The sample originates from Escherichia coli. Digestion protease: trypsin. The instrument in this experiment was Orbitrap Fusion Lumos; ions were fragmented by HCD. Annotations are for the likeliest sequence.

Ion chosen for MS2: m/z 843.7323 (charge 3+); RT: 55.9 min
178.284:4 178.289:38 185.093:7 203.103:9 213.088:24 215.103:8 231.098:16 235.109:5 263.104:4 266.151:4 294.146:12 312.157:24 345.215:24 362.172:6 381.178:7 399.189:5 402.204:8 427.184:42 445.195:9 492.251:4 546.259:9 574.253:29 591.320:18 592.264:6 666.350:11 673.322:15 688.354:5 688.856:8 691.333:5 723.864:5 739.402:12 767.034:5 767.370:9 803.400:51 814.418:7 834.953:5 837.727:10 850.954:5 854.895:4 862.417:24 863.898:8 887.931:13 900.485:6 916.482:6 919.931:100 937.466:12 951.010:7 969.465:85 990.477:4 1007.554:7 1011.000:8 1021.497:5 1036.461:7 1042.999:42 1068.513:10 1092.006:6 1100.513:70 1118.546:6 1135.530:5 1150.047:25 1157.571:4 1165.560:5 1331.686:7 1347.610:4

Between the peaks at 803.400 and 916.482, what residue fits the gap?
The peaks are 113.082 apart, matching leucine or isoleucine (L/I) with residue mass 113.084.

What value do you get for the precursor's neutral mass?
2528.175 Da. Working: subtract the proton mass 1.00728 from the m/z, then multiply by 3.

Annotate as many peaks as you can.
{"y3 +PTK": 345.22, "y4 +M[+15.9949]": 492.25, "y5 +V": 591.32, "y7 +PD": 803.40, "y7++": 402.20, "y8 +I": 916.48, "y12": 1331.69, "y12++": 666.35, "y13++ +D": 723.86, "y15++ +NY": 862.42, "y16++ +D": 919.93, "y17++ +V": 969.47, "y18++ +F": 1043.00, "y19++ +D": 1100.51, "y20++ +V": 1150.05, "y20+++": 767.03, "b2 +ET": 231.10, "b4 +VD": 445.20, "b5 +F": 592.26, "b6 +V": 691.33, "b15++": 863.90, "y7-CH4SO": 739.40, "y16-CH4SO++": 887.93, "y17-CH4SO++": 937.47, "y18-CH4SO++": 1011.00, "y19-CH4SO++": 1068.51, "y19-NH3++": 1092.01, "b2-H2O": 213.09, "b3-H2O": 312.16, "b4-H2O": 427.18, "b5-H2O": 574.25, "b6-H2O": 673.32, "b15-H2O++": 854.90, "a2": 203.10, "precursor-H2O+++": 837.73, "int. VD": 215.10, "int. DF-CO": 235.11, "int. DF": 263.10, "int. VDF": 362.17, "y20+++ 13C": 767.37}

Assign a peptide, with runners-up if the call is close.
#1 ETVDFVDNYDGTEKIPDVM[+15.9949]PTK - 99%